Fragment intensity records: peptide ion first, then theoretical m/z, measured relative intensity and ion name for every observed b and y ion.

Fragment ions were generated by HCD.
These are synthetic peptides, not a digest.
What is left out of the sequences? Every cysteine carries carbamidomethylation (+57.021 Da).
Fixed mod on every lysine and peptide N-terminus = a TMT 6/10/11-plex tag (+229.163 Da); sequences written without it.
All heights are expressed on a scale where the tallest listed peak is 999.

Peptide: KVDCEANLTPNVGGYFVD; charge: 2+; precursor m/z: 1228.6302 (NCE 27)
233.1132 20 y2
380.1816 40 y3
543.2449 40 y4
587.4281 60 b1
657.2878 50 y6
686.4965 50 b2
745.4079 579 b9(2+)
756.3563 80 y7
793.9343 30 b10(2+)
801.5234 230 b3
850.9557 300 b11(2+)
870.3992 10 y8
900.4899 689 b12(2+)
929.0007 200 b13(2+)
957.5114 250 b14(2+)
961.5541 20 b4
967.4520 999 y9
1039.0431 440 b15(2+)
1068.4996 150 y10
1090.5967 70 b5
1112.5773 440 b16(2+)
1161.6338 110 b6
1162.1115 350 b17(2+)
1181.5837 20 y11
1275.6768 120 b7
1295.6266 10 y12
1388.7609 280 b8
1489.8085 639 b9
1700.9042 20 b11
1799.9725 30 b12

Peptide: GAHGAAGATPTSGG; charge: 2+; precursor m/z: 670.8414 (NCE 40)
133.0608 50 y2
220.0928 80 y3
321.1405 80 y4
358.2288 150 b2
376.2061 999 b7(2+)
411.7246 240 b8(2+)
418.1932 270 y5
462.2485 70 b9(2+)
495.2877 190 b3
552.3091 200 b4
623.3463 250 b5
694.3834 190 b6
751.4048 310 b7
822.4420 330 b8
923.4896 110 b9

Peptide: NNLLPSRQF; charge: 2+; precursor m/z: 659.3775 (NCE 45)
166.0863 80 y1
294.1448 60 y2
344.2131 320 b1
450.2459 40 y3
458.2561 999 b2
512.8087 50 b7(2+)
537.2780 20 y4
571.3401 819 b3
576.8380 10 b8(2+)
634.3307 200 y5
684.4242 360 b4
747.4148 50 y6
860.4988 30 y7
868.5090 20 b6
974.5418 30 y8

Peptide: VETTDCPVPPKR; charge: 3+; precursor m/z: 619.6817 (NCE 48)
175.1190 749 y1
315.2184 40 y3(2+)
329.2386 749 b1
363.7448 100 y4(2+)
458.2812 999 b2
559.3289 340 b3
629.4296 90 y3
660.3766 130 b4
726.4824 270 y4
775.4035 719 b5
922.6036 50 y6
935.4341 70 b6
1082.6342 30 y7

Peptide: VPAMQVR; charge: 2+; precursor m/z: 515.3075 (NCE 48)
175.1190 999 y1
274.1874 140 y2
329.2386 979 b1
402.2459 70 y3
426.2914 100 b2
497.3285 729 b3
533.2864 70 y4
604.3235 100 y5
628.3690 190 b4
701.3763 420 y6
756.4276 40 b5

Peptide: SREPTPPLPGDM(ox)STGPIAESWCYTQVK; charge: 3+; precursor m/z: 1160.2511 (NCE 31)
376.2757 555 y1
475.3441 222 y2
554.3217 444 b8(2+)
603.4027 222 y3
688.8722 999 b11(2+)
704.4504 444 y4
762.3899 111 b12(2+)
800.4464 555 b5
805.9059 111 b13(2+)
856.4297 222 b14(2+)
867.5137 444 y5
884.9405 222 b15(2+)
990.0089 444 b17(2+)
1025.5275 333 b18(2+)
1027.5444 555 y6
1090.0487 444 b19(2+)
1107.6360 888 b8
1133.5648 333 b20(2+)
1186.5586 666 y19(2+)
1213.6237 333 y7
1300.6558 555 y8
1340.1534 444 y22(2+)
1376.7372 111 b11
1429.6984 333 y9
1500.7355 333 y10

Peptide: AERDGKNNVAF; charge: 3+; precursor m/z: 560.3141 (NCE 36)
166.0863 930 y1
237.1234 517 y2
293.6791 138 b3(2+)
301.2073 207 b1
351.1926 999 b4(2+)
430.2499 482 b2
558.3323 103 b6(2+)
586.3510 69 b3
615.3538 207 b7(2+)
625.3462 482 y9(2+)
672.3752 964 b8(2+)
689.8674 241 y10(2+)
701.3780 310 b4
721.9094 413 b9(2+)
757.4280 276 b10(2+)
758.3994 207 b5
978.5570 551 y7
1093.5840 138 y8

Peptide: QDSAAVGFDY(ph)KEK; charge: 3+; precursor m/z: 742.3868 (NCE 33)
120.0811 30 immonium F
358.2288 280 b1
376.2757 290 y1
431.7917 60 y3(2+)
473.2557 569 b2
505.3183 90 y2
553.3066 999 y4(2+)
560.2878 90 b3
610.8201 100 y5(2+)
631.3249 180 b4
684.3542 130 y6(2+)
702.3620 290 b5
712.8650 440 y7(2+)
762.3992 170 y8(2+)
797.9177 160 y9(2+)
801.4304 280 b6
833.4363 90 y10(2+)
858.4518 110 b7
860.9210 50 b11(2+)
876.9523 420 y11(2+)
925.4423 160 b12(2+)
934.4658 260 y12(2+)
1005.5203 40 b8
1105.6058 40 y4
1120.5472 270 b9
1424.7227 60 y7

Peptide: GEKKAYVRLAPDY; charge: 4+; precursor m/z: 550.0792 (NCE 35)
182.0812 764 y1
287.1917 59 b1
297.1081 235 y2
377.5882 206 b4(3+)
387.2497 88 b3(2+)
394.1609 999 y3
401.2672 264 b5(3+)
416.2343 176 b2
455.6217 764 b6(3+)
465.1980 118 y4
488.6445 441 b7(3+)
540.6782 529 b8(3+)
578.3729 147 b9(3+)
594.6941 118 y11(3+)
602.0519 235 b10(3+)
637.7083 29 y12(3+)
672.7452 588 b12(3+)
712.9086 59 y10(2+)
732.4631 59 b7(2+)
1067.5520 59 y9